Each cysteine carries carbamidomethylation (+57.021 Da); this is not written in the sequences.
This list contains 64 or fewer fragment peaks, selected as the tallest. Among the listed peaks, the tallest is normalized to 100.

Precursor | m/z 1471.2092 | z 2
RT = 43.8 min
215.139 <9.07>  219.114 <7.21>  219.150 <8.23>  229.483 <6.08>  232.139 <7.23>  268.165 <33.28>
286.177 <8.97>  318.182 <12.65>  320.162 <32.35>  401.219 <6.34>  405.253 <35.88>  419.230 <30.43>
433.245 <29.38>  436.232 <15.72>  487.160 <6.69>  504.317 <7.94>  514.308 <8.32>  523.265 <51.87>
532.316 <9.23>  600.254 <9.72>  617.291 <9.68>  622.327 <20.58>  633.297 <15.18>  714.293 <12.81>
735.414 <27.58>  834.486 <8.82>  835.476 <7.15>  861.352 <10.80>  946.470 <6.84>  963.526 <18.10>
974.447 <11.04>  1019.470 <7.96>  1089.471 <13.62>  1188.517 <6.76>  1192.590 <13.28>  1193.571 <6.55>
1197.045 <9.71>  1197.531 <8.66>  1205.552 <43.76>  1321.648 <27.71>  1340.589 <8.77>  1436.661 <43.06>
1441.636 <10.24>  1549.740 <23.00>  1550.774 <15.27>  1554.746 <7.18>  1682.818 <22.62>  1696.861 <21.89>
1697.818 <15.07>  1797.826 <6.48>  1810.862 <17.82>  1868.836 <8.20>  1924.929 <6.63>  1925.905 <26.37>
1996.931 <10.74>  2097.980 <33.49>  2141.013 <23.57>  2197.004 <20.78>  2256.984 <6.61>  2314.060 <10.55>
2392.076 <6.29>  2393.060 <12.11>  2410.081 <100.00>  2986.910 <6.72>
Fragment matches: 232.14 [y2] | 436.23 [y4] | 523.27 [y5] | 622.33 [y6] | 735.41 [y7] | 834.49 [y8] | 963.53 [y9] | 1192.59 [y11] | 1321.65 [y12] | 1436.66 [y13] | 1549.74 [y14] | 1810.86 [y16] | 2141.01 [y19] | 2410.08 [y22] | 1205.55 [y22²⁺] | 215.14 [b2] | 286.18 [b3] | 433.25 [b4] | 532.32 [b5] | 2392.08 [y22-H2O] | 2393.06 [y22-NH3] | 1197.05 [y22-NH3²⁺] | 268.17 [b3-H2O] | 514.31 [b5-H2O] | 405.25 [a4] | 504.32 [a5] | 219.11 [internal-AF] | 318.18 [internal-AFV] | 320.16 [internal-TAF] | 401.22 [internal-FVPG] | 419.23 [internal-TAFV] | 487.16 [internal-PGDGC]
Best match: ITAFVPGDGCLNFIDENDEVLVSGFGR
Estimated confidence: firm
Mods: only the fixed ones
Monoisotopic mass: 2940.3964 Da
Explained intensity: 65%
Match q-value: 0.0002
Neutral mass: 2940.404 Da
Stretches of unproven order: I1-T2, P6-D8, G9-L11, N12-F13, N17-D18, G24-F25, G26-R27

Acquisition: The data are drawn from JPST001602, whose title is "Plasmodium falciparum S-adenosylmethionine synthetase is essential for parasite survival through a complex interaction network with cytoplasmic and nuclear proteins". Sample conditions: organism: Plasmodium falciparum; strain: NF54; extract: streptavidin pull-down of biotinylated proteins; method: nanoLC-MS/MS Orbitrap Exploris 480 DDA positive mode. Proteins were subjected to digestion with trypsin. The technique used to fragment the peptides was HCD.